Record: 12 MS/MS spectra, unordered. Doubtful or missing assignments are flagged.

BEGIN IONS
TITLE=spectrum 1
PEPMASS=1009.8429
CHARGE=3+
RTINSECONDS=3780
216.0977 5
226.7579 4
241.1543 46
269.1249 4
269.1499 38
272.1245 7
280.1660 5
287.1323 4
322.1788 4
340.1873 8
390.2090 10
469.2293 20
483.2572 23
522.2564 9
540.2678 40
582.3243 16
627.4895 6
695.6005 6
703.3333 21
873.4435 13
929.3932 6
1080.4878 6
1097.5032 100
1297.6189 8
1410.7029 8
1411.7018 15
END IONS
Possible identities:
1. [+26.0157]-EIAEAYLGYPVTNAVITVPAYFNDSQR [40%]
Annotated peaks:
| m/z | ion |
|---|---|
| 216.10 | int(TN) |
| 241.15 | a2 |
| 269.15 | b2 |
| 272.12 | int(AEA) |
| 322.18 | b3-H2O |
| 340.19 | b3 |
| 390.21 | y3 |
| 469.23 | b4 |
| 483.26 | int(PVTNA) |
| 522.26 | b5-H2O |
| 540.27 | b5 |
| 582.32 | int(PVTNAV) |
| 703.33 | b6 |
| 873.44 | b8 |
| 1097.50 | y9 |
| 1297.62 | y11 |
| 1410.70 | y12 |

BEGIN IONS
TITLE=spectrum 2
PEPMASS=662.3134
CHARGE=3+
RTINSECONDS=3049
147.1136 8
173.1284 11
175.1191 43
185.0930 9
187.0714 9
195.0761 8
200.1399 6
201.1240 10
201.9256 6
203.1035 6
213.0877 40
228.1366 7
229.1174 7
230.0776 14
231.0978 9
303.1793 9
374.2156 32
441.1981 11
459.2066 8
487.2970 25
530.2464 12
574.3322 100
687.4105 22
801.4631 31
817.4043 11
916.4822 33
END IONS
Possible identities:
1. [+42.0106]-TSIDAYDNFDNISLAQR [90%]
Molecular formula: C85H129N23O32; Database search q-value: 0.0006; Organism: Homo sapiens; Residues the ladder does not order: T1-S2, I3-D4, Y6-F9
Annotated peaks:
| m/z | ion |
|---|---|
| 173.13 | int(SI-CO) |
| 175.12 | y1 |
| 187.07 | int(DA) |
| 200.14 | int(NI-CO) |
| 201.12 | int(SI) |
| 203.10 | a2 |
| 213.09 | b2-H2O |
| 228.14 | int(NI) |
| 229.12 | int(ID) |
| 230.08 | int(DN) |
| 231.10 | b2 |
| 303.18 | y2 |
| 374.22 | y3 |
| 441.20 | b4-H2O |
| 459.21 | b4 |
| 487.30 | y4 |
| 530.25 | b5 |
| 574.33 | y5 |
| 687.41 | y6 |
| 801.46 | y7 |
| 916.48 | y8 |

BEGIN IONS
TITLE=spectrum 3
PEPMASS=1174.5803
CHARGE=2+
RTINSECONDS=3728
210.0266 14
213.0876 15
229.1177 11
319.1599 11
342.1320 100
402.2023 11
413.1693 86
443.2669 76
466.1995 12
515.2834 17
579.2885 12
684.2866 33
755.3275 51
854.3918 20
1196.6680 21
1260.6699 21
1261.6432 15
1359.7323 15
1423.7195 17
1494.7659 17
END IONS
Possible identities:
1. [+27.9949]-SINPDEAVAYGAAVQAAILM[+15.9949]GDK [25%]
2. S[+27.9949]INPDEAVAYGAAVQAAILM[+15.9949]GDK [15%]
Annotated peaks under the best match:
| m/z | ion |
|---|---|
| 229.12 | b2 |
| 319.16 | y3 |
| 342.13 | int(PDE) |
| 402.20 | y4-CH4SO |
| 413.17 | int(PDEA) |
| 466.20 | y4 |
| 515.28 | y5-CH4SO |
| 579.29 | y5 |
| 684.29 | b6 |
| 755.33 | b7 |
| 854.39 | b8 |
| 1196.67 | y13-CH4SO |
| 1260.67 | y13 |
| 1359.73 | y14-CH4SO |
| 1423.72 | y14 |
| 1494.77 | y15 |

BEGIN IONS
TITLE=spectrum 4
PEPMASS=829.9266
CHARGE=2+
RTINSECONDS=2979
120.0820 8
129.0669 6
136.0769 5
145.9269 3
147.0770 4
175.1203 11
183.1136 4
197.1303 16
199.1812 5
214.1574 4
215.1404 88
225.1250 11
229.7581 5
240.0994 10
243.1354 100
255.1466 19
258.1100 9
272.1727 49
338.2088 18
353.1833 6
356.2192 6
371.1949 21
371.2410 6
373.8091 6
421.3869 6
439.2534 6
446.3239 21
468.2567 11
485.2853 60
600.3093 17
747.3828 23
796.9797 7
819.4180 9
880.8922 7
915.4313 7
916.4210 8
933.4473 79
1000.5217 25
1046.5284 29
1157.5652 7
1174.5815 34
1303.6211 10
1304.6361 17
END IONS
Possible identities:
1. ELLEQIS[+27.9949]AFDNVPR [90%]
Molecular formula: C73H115N19O25; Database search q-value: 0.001; Organism: Homo sapiens; Residues the ladder does not order: E1-L2, E4-Q5, S7-A8
Annotated peaks:
| m/z | ion |
|---|---|
| 120.08 | immonium F |
| 175.12 | y1 |
| 197.13 | int(VP) |
| 215.14 | a2 |
| 225.13 | b2-H2O |
| 240.10 | int(EQ-H2O) |
| 243.14 | b2 |
| 255.15 | y2-NH3 |
| 258.11 | int(EQ) |
| 272.17 | y2 |
| 338.21 | b3-H2O |
| 353.18 | int(LEQ-H2O) |
| 356.22 | b3 |
| 371.19 | int(LEQ) |
| 371.24 | y3 |
| 468.26 | y4-NH3 |
| 485.29 | y4 |
| 600.31 | y5 |
| 747.38 | y6 |
| 915.43 | y8-H2O |
| 916.42 | y8-NH3 |
| 933.45 | y8 |
| 1046.53 | y9 |
| 1157.57 | y10-NH3 |
| 1174.58 | b10 |
| 1303.62 | y11 |

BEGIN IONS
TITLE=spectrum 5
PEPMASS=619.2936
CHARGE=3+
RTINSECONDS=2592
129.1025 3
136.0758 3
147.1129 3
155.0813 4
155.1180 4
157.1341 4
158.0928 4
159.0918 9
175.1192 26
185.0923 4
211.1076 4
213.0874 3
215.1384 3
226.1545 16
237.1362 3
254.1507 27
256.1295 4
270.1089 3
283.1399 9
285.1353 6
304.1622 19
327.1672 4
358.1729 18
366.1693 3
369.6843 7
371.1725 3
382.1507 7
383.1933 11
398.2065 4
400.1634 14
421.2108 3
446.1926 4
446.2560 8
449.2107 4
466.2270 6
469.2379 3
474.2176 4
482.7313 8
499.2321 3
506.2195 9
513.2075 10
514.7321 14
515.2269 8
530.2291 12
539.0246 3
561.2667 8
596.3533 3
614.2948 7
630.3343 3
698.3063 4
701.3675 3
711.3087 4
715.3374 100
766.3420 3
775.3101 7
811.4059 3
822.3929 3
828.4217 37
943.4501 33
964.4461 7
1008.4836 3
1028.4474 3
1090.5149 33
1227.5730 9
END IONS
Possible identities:
1. [+26.0157]-INEM[+15.9949]VHFDLPGQEER [85%]
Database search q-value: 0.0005; Organism: Homo sapiens; Residues the ladder does not order: I1-N2, P10-G11, Q12-E13
Annotated peaks:
| m/z | ion |
|---|---|
| 155.08 | int(PG) |
| 158.09 | y1-NH3 |
| 175.12 | y1 |
| 226.15 | a2 |
| 237.14 | int(VH) |
| 254.15 | b2 |
| 283.14 | int(PGQ) |
| 285.14 | int(HF) |
| 304.16 | y2 |
| 358.17 | y6++ |
| 366.17 | b3-NH3 |
| 383.19 | b3 |
| 400.16 | int(HFD) |
| 466.23 | b4-CH4SO |
| 499.23 | int(VHFD) |
| 506.22 | b8-NH3++ |
| 513.21 | b4-NH3 |
| 514.73 | b8++ |
| 530.23 | b4 |
| 561.27 | y4 |
| 614.29 | y10++ |
| 698.31 | y6-NH3 |
| 715.34 | y6 |
| 828.42 | y7 |
| 943.45 | y8 |
| 1028.45 | b8 |
| 1090.51 | y9 |
| 1227.57 | y10 |

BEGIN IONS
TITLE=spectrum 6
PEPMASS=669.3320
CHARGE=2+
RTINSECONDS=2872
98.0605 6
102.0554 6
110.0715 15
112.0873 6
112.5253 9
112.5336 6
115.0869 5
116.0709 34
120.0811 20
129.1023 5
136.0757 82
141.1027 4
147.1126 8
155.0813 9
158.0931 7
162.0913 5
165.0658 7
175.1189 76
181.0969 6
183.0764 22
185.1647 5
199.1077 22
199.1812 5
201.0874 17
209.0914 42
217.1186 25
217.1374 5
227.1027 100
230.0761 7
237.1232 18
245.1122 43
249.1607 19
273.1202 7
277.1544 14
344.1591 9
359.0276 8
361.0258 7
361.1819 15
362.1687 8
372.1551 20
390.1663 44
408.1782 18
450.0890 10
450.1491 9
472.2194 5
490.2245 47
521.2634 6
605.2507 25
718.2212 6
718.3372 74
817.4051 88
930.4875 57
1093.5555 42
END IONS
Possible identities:
1. [+42.0106]-TTYLVLDEADR [85%]
Molecular formula: C58H92N14O22; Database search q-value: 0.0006; Organism: Homo sapiens; Residues the ladder does not order: T1-T2, A9-D10
Annotated peaks:
| m/z | ion |
|---|---|
| 102.06 | immonium E |
| 112.09 | immonium R-NH3 |
| 116.07 | a1 |
| 136.08 | immonium Y |
| 158.09 | y1-NH3 |
| 175.12 | y1 |
| 183.08 | int(EA-H2O) |
| 201.09 | int(EA) |
| 217.12 | a2 |
| 227.10 | b2-H2O |
| 245.11 | b2 |
| 249.16 | int(YL-CO) |
| 273.12 | y2-NH3 |
| 277.15 | int(YL) |
| 344.16 | y3-NH3 |
| 361.18 | y3 |
| 390.17 | b3-H2O |
| 408.18 | b3 |
| 472.22 | y4-H2O |
| 490.22 | y4 |
| 521.26 | b4 |
| 605.25 | y5 |
| 718.34 | y6 |
| 817.41 | y7 |
| 930.49 | y8 |
| 1093.56 | y9 |

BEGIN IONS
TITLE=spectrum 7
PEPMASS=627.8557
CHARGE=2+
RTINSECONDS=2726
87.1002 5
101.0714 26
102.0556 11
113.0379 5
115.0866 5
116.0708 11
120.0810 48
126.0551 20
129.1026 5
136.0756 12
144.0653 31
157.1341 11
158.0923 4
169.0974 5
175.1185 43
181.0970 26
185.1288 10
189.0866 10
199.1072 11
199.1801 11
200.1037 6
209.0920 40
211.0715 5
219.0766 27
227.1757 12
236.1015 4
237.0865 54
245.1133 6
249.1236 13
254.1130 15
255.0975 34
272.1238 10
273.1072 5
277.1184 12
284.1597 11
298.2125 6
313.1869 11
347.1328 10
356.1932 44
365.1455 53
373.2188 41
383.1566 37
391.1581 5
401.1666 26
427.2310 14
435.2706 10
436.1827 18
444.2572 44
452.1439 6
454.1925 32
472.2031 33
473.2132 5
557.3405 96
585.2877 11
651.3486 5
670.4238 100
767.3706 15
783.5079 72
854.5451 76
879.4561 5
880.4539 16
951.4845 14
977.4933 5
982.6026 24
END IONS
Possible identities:
1. [+42.0106]-ETQALILAPTR [85%]
Molecular formula: C55H95N15O18; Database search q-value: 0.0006; Organism: Homo sapiens; Residues the ladder does not order: E1-T2, P9-T10
Annotated peaks:
| m/z | ion |
|---|---|
| 101.07 | immonium Q |
| 102.06 | immonium E |
| 144.07 | a1 |
| 157.13 | int(AL-CO) |
| 158.09 | y1-NH3 |
| 169.10 | int(AP) |
| 175.12 | y1 |
| 181.10 | int(PT-H2O) |
| 185.13 | int(AL) |
| 199.11 | int(PT) |
| 199.18 | int(LI-CO) |
| 200.10 | int(QA) |
| 227.18 | int(LI) |
| 245.11 | a2 |
| 255.10 | b2-H2O |
| 273.11 | b2 |
| 298.21 | int(ALI) |
| 313.19 | int(QAL) |
| 356.19 | y3-NH3 |
| 373.22 | y3 |
| 383.16 | b3-H2O |
| 401.17 | b3 |
| 427.23 | y4-NH3 |
| 444.26 | y4 |
| 454.19 | b4-H2O |
| 472.20 | b4 |
| 557.34 | y5 |
| 585.29 | b5 |
| 670.42 | y6 |
| 783.51 | y7 |
| 854.55 | y8 |
| 982.60 | y9 |

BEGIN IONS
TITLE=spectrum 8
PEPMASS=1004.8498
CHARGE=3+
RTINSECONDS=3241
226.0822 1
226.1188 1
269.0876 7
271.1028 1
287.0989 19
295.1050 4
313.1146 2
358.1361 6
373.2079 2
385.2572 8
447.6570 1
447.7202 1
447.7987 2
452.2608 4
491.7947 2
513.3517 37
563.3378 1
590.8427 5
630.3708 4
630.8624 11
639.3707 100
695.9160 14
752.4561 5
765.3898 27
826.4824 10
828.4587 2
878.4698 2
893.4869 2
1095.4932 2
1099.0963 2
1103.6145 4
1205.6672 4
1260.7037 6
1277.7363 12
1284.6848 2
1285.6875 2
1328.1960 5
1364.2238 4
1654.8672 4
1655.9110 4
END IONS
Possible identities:
1. DGNASGTTLLEALDC[+47.9847]ILPPTRPTDKPLR [35%]
Annotated peaks:
| m/z | ion |
|---|---|
| 269.09 | b3-H2O |
| 287.10 | b3 |
| 358.14 | b4 |
| 373.21 | int(GTTL) |
| 385.26 | y3 |
| 452.26 | int(PPTR) |
| 491.79 | y8++ |
| 513.35 | y4 |
| 590.84 | y10++ |
| 630.37 | y11-H2O++ |
| 630.86 | y11-NH3++ |
| 639.37 | y11++ |
| 695.92 | y12++ |
| 752.46 | y13++ |
| 826.48 | y7 |
| 1205.67 | y21++ |
| 1260.70 | y11-NH3 |
| 1277.74 | y11 |
| 1284.68 | y23++ |
| 1328.20 | y24++ |

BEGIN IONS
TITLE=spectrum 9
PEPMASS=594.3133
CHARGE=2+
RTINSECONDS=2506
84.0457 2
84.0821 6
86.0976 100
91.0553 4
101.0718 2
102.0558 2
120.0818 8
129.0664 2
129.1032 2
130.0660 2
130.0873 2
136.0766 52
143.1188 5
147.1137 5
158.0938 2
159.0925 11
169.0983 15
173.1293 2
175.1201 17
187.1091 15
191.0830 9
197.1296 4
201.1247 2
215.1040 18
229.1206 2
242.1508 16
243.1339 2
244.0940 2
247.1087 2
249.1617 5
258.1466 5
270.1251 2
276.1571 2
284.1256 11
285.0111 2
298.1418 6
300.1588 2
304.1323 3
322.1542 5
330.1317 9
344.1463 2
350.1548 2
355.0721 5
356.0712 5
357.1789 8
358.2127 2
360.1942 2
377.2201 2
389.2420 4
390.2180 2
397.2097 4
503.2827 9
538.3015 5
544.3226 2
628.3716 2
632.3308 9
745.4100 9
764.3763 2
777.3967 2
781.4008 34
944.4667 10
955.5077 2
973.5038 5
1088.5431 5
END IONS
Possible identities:
1. VDS[+27.9949]LLENLEK [85%]
Molecular formula: C51H86N12O20; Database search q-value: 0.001; Residues the ladder does not order: none
Annotated peaks:
| m/z | ion |
|---|---|
| 84.05 | immonium E-H2O |
| 84.08 | immonium K-NH3 |
| 86.10 | immonium L/I |
| 102.06 | immonium E |
| 129.10 | y1-H2O |
| 130.09 | y1-NH3 |
| 147.11 | y1 |
| 187.11 | a2 |
| 215.10 | b2 |
| 258.15 | y2-H2O |
| 276.16 | y2 |
| 330.13 | b3 |
| 344.15 | int(DS[+27.9949]L) |
| 357.18 | int(LEN) |
| 389.24 | y3 |
| 503.28 | y4 |
| 632.33 | y5 |
| 745.41 | y6 |
| 955.51 | y8-H2O |
| 1088.54 | y9 |

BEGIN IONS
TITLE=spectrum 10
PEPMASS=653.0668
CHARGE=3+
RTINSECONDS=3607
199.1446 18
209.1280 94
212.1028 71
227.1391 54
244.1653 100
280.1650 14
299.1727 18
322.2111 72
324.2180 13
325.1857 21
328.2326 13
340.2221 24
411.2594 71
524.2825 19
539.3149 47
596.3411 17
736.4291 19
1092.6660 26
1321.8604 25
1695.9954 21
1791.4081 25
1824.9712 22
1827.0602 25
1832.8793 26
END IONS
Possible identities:
1. [+26.0157]-VTIAQGGVLPNIQAVLLPK [40%]
Annotated peaks:
| m/z | ion |
|---|---|
| 199.14 | a2 |
| 209.13 | b2-H2O |
| 212.10 | int(PN) |
| 227.14 | b2 |
| 244.17 | y2 |
| 299.17 | int(QAV) |
| 322.21 | b3-H2O |
| 325.19 | int(LPN) |
| 340.22 | b3 |
| 411.26 | b4 |
| 524.28 | int(PNIQA) |
| 539.31 | b5 |
| 596.34 | b6 |
| 1092.67 | y10 |
| 1696.00 | b17-H2O |

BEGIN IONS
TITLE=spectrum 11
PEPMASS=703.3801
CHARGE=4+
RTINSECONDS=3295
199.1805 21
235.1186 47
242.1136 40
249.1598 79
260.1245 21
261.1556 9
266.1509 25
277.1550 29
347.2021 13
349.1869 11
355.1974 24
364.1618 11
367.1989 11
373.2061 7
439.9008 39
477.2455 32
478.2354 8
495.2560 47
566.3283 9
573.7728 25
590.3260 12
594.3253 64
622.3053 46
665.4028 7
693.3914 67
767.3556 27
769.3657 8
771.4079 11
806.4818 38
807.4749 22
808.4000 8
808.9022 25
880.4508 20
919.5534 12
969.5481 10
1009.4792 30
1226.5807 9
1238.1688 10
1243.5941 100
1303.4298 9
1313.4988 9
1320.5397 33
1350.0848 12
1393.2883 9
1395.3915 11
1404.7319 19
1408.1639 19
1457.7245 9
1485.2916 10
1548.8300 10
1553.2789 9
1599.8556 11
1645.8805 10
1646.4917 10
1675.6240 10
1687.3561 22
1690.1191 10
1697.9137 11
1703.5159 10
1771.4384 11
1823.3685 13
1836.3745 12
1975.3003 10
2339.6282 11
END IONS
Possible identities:
1. YLPPATQVVLISATLPHEILEM[+31.9898]TNK [40%]
Annotated peaks:
| m/z | ion |
|---|---|
| 242.11 | int(SAT-H2O) |
| 249.16 | a2 |
| 260.12 | int(SAT) |
| 261.16 | y2 |
| 266.15 | int(PPA) |
| 277.16 | b2 |
| 364.16 | int(PHE) |
| 367.20 | int(PPAT) |
| 373.21 | int(ISAT) |
| 477.25 | int(LPHE) |
| 495.26 | int(PPATQ) |
| 573.77 | y9++ |
| 590.33 | int(PHEIL) |
| 594.33 | int(PPATQV) |
| 622.31 | y10++ |
| 767.36 | y6 |
| 771.41 | b7 |
| 808.40 | y14++ |
| 880.45 | y7 |
| 969.55 | b9 |
| 1009.48 | y8 |
| 1226.58 | y10-NH3 |
| 1243.59 | y10 |
| 1457.72 | y12 |

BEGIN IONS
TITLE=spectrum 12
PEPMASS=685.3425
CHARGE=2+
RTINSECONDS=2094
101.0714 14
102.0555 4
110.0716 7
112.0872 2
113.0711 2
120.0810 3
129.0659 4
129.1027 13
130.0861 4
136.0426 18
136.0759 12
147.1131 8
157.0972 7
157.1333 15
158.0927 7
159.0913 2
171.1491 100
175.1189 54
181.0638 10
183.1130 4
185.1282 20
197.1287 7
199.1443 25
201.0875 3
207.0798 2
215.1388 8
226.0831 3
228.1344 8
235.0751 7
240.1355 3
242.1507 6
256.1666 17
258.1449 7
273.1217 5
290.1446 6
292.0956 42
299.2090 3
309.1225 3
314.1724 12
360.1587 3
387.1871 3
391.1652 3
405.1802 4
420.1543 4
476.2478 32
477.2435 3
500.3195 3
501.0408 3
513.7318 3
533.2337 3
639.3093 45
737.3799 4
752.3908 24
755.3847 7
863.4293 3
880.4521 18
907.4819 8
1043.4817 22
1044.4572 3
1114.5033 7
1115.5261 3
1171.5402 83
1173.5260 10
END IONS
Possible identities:
1. VVGAM[+31.9898]QLYSVDR [90%]
Molecular formula: C58H96N16O20S; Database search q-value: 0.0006; Residues the ladder does not order: S9-V10
Annotated peaks:
| m/z | ion |
|---|---|
| 101.07 | immonium Q |
| 112.09 | immonium R-NH3 |
| 129.07 | int(GA) |
| 129.10 | int(VG-CO) |
| 136.08 | immonium Y |
| 157.10 | int(VG) |
| 158.09 | y1-NH3 |
| 171.15 | a2 |
| 175.12 | y1 |
| 199.14 | b2 |
| 207.08 | int(AM[+31.9898]-CO) |
| 228.13 | int(VGA) |
| 235.08 | int(AM[+31.9898]) |
| 242.15 | int(QL) |
| 256.17 | b3 |
| 273.12 | y2-NH3 |
| 290.14 | y2 |
| 292.10 | int(M[+31.9898]Q) |
| 391.17 | int(VGAM[+31.9898]) |
| 405.18 | int(M[+31.9898]QL) |
| 420.15 | int(GAM[+31.9898]Q) |
| 476.25 | y4 |
| 513.73 | y8-NH3++ |
| 639.31 | y5 |
| 752.39 | y6 |
| 863.43 | y7-NH3 |
| 880.45 | y7 |
| 1043.48 | y8 |
| 1171.54 | y10 |

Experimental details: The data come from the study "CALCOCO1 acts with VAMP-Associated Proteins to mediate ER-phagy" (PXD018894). The analysed material came from Homo sapiens. Experimental condition: strain: Flp-In T-REx HEK293; material: cell lysate; genotype: stable expression of EGFP-CALCOCO1; treatment: bait: EGFP-CALCOCO1; extract: GFP immunoprecipitate. Proteolysis was carried out with trypsin. Instrument used: Q Exactive. Fragmentation used: HCD.